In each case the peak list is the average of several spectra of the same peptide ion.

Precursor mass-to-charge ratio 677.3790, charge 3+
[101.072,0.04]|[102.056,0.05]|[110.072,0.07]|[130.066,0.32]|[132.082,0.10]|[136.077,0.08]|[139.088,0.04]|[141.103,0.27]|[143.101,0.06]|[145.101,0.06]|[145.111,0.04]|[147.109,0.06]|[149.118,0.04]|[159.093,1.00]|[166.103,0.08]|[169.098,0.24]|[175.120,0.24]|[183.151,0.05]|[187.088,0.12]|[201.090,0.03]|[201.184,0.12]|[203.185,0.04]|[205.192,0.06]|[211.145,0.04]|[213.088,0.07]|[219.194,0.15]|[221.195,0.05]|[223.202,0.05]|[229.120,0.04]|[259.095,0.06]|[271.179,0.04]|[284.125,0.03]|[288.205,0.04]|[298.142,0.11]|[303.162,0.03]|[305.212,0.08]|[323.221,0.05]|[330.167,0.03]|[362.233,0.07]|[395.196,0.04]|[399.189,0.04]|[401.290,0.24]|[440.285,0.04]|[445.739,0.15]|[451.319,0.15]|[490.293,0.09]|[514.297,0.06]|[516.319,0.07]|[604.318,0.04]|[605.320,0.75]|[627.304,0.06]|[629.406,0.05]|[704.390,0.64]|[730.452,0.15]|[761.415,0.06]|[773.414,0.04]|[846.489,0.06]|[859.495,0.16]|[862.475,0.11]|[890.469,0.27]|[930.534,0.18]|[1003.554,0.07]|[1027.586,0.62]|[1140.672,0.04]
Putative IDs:
* (itraq8)-GQDVWLPAETLDLIR, secure, 99%
Mods: an iTRAQ 8-plex tag on the N-terminus
Backbone bonds with an ion: 14 of 14
From protein: Isocitrate dehydrogenase [NADP] (icd, P08200)
Organism: Escherichia coli
Order not fixed by the main ion series: none
Peak labels: 159.093 -> imm. W | 605.320 -> b3+ | 704.390 -> b4+ | 1027.586 -> y9+ | 890.469 -> b5+ | 141.103 -> int. PA-CO | 401.290 -> y3+ | 169.098 -> int. PA | 175.120 -> y1+ | 930.534 -> y8+ | 859.495 -> y7+ | 730.452 -> y6+ | 862.475 -> a5+ | 298.142 -> int. PAE | 490.293 -> b2+ | 305.212 -> tag ion | 1003.554 -> b6+ | 516.319 -> y4+ | 362.233 -> b1+ | 514.297 -> y9++ | 627.304 -> int. PAETLD | 629.406 -> y5+ | 183.151 -> int. LP-CO | 102.056 -> imm. E | 399.189 -> int. PAET | 211.145 -> int. LP | 229.120 -> int. LD | 101.072 -> imm. Q | 288.205 -> y2+ | 1140.672 -> y10+ | 271.179 -> y2-NH3+ | 330.167 -> int. TLD | 201.090 -> int. AE

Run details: Species sampled: Escherichia coli. Fragmentation by HCD.